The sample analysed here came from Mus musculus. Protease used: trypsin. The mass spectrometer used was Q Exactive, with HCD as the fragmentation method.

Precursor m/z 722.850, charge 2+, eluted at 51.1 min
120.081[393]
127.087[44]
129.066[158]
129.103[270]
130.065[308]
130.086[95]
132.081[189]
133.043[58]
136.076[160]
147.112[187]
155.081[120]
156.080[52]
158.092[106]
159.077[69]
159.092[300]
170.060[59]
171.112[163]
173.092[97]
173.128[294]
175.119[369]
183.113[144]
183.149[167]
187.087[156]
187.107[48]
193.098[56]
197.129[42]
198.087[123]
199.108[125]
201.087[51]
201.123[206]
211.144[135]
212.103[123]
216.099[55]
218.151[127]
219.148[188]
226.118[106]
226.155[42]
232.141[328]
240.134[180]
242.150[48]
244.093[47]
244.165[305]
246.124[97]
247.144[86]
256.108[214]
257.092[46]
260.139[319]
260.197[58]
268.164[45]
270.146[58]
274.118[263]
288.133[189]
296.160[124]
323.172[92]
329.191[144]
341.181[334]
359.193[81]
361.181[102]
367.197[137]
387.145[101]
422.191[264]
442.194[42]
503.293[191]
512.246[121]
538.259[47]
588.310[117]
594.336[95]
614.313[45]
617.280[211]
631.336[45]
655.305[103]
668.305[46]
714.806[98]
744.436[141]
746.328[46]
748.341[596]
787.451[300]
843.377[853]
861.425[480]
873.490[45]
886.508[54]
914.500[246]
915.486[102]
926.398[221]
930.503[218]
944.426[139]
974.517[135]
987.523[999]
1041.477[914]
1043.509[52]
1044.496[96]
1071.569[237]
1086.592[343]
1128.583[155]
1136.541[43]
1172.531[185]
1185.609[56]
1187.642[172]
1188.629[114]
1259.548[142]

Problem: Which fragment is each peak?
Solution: 133.043 (immonium C(cam)), 158.092 (y1-NH3), 175.119 (y1), 232.141 (y2), 361.181 (y3), 588.310 (y5), 748.341 (y6), 861.425 (y7), 974.517 (y8), 1071.569 (y9), 1128.583 (y10), 1185.609 (y11)

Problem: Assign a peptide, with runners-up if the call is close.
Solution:
- GDSGGPLIC[Carbamidomethyl]NIEGR	0.99

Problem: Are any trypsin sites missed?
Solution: Count: 0.

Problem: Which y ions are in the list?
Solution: y1, y2, y3, y5, y6, y7, y8, y9, y10 and y11.

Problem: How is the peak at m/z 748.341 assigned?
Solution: The signal at m/z 748.341 corresponds to y6, namely the last 6 residues (CNIEGR), charge 1+.